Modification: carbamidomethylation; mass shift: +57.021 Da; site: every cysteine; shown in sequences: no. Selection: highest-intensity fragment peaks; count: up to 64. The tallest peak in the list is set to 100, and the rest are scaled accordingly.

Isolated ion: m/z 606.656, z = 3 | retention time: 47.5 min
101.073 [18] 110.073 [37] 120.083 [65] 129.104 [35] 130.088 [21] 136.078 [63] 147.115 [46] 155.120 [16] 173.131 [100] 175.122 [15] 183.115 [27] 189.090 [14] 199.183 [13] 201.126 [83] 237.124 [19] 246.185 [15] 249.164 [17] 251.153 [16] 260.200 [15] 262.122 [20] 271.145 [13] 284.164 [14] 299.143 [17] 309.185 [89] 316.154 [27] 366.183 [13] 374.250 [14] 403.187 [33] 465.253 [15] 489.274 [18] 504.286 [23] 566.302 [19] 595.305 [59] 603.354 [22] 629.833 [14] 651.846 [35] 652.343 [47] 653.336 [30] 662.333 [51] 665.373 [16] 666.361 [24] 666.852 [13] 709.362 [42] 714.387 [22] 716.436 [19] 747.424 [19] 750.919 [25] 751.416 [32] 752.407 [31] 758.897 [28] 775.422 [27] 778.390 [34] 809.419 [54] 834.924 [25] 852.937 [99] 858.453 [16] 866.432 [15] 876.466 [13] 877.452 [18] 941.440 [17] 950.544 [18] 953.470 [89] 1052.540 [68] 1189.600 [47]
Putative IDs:
* ISTVDIHVSDVYDQVK, probability 0.99
Chemical formula: C80H128N20O28 | Monoisotopic mass: 1816.9207 Da | Intensity explained: 58% | Backbone bonds with an ion: 13 of 15 | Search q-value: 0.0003 | Organism: Carnobacterium maltaromaticum
Annotation: 101.07 immonium Q, 110.07 immonium H, 129.10 y1-H2O, 130.09 y1-NH3, 136.08 immonium Y, 147.12 y1, 173.13 a2, 183.12 b2-H2O, 189.09 int(ST), 201.13 b2, 246.19 y2, 251.15 int(IH), 284.16 b3-H2O, 316.15 int(TVD), 366.18 int(DIH), 403.19 int(STVD), 465.25 int(VDIH), 489.27 y4, 595.31 y10(2+), 651.85 y11(2+), 652.34 y5, 709.36 y12(2+), 758.90 y13(2+), 809.42 y14(2+), 852.94 y15(2+), 866.43 y7, 953.47 y8, 1052.54 y9, 1189.60 y10

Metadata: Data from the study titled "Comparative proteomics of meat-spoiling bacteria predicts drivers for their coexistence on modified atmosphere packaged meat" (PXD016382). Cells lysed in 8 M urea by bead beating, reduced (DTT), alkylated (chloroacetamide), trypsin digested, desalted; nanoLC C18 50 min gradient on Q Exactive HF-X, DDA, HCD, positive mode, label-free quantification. Experimental condition: material: bacterial cells; medium: meat simulation medium; time: exponential growth phase. For digestion, trypsin was used. Instrument: Q Exactive HF-X (fragmentation by HCD).